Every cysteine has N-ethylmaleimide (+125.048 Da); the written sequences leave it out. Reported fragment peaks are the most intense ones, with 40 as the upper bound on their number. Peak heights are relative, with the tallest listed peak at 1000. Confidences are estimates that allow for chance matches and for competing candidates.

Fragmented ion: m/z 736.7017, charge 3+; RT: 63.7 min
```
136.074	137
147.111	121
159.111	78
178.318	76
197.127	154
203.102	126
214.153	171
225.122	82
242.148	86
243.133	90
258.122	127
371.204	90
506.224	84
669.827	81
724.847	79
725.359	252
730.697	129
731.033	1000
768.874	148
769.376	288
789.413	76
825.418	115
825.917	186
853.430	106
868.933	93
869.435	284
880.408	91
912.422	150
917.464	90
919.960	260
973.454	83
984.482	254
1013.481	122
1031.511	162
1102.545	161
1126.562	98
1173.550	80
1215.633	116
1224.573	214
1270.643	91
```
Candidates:
1) QLETSLAQINQEHCELVK - good, 90%
Modifications: only the fixed ones
Theoretical neutral mass: 2207.0892 Da
Error: -2.7 ppm
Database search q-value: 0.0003
Neutral mass: 2207.083 Da
Residues whose order the peaks leave open: Q1-L2, E3-T4, A7-I9, N10-E12, H13-V17
Peak assignments: y1 147.111; a2 214.153; b2-NH3 225.122; b2 242.148; int(LE) 243.133; y11-NH3++ 724.847; prec-H2O+++ 730.697; prec-NH3+++ 731.033; y12++ 768.874; y13++ 825.418; y13++ isotope 825.917; y6 853.430; y14++ 868.933; b16-NH3++ 973.454; b17++ 1031.511; y9 1224.573
Likely also present: WALANQDGELSIR (2+, m/z 736.88): b2 258.122; y7 789.413; y8 917.464; y10 1102.545; y11 1215.633

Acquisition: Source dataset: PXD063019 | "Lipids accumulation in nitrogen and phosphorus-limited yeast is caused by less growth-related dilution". The study covers Yarrowia lipolytica and Rhodotorula toruloides. Sample conditions: strain: IFO0880; material: cells; method: label-free data-dependent acquisition, Orbitrap Fusion Lumos. Proteolysis was carried out with trypsin. Fragmentation technique: HCD.